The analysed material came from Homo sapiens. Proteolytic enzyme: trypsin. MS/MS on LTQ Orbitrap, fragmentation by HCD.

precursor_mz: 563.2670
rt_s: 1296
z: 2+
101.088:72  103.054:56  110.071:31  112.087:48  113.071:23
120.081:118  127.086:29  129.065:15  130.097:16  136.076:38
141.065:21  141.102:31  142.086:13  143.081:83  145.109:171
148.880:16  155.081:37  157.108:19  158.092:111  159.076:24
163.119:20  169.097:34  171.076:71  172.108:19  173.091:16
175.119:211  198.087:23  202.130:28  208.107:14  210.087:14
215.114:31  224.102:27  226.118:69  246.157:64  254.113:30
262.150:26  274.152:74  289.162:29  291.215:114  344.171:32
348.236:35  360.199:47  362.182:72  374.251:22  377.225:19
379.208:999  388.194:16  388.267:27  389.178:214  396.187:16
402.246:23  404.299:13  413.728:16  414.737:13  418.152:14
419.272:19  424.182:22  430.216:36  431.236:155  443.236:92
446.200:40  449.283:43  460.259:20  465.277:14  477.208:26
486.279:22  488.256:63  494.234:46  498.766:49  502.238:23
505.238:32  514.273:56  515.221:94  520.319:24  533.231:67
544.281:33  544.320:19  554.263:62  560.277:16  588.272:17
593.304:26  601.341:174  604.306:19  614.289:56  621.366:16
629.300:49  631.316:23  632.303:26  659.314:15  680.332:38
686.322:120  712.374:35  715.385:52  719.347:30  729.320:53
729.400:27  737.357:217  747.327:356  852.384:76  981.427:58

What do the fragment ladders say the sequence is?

Converting the precursor at m/z 563.2670 (2+) to neutral mass gives 1124.519 Da.

The y series is read from the C-terminus and starts from water plus a proton (19.018):
y1 175.119: +156.101 = R
y3 379.208: +204.089 = possibly F + G
y4 494.234: +115.026 = D
y5 593.304: +99.070 = V
y6 680.332: +87.028 = S
y7 737.357: +57.025 = G
y8 852.384: +115.027 = D
End of the y ladder to MH+: 273.14 = maybe E, after taking off the terminal +144.10

b series, reading in from the N-terminus, initial value a proton (1.007):
b1 274.152: +273.145 = maybe E, after taking off the terminal +144.10
b2 389.178: +115.026 = D
b3 446.200: +57.022 = G
b4 533.231: +87.031 = S
b5 632.303: +99.072 = V
b6 747.327: +115.024 = D
Final b -> MH+ less water: 360.19 = an unassigned stretch

Partial sequence: [273.145]DGSVD[204.089]R.

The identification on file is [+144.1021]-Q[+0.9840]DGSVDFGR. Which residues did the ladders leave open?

The gap of 273.145 is [+144.1021]-Q[+0.9840], calculated 273.145.
The gap of 204.089 is FG, calculated 204.090.
The whole peptide comes to 1124.522 Da, against 1124.519 measured.

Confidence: very strong, 99%
Identified fragments: 112.087 R-NH3 immonium, 120.081 F immonium, 145.109 whole tag, 157.108 y1-H2O, 158.092 y1-NH3, 175.119 y1, 215.114 y2-NH3, 246.157 a1, 274.152 b1, 362.182 y3-NH3, 379.208 y3, 389.178 b2, 446.200 b3, 477.208 y4-NH3, 494.234 y4, 505.238 a4, 515.221 b4-H2O, 533.231 b4, 554.263 p-H2O++, 593.304 y5, 604.306 a5, 614.289 b5-H2O, 632.303 b5, 680.332 y6, 719.347 y7-H2O, 729.320 b6-H2O, 737.357 y7, 747.327 b6, 852.384 y8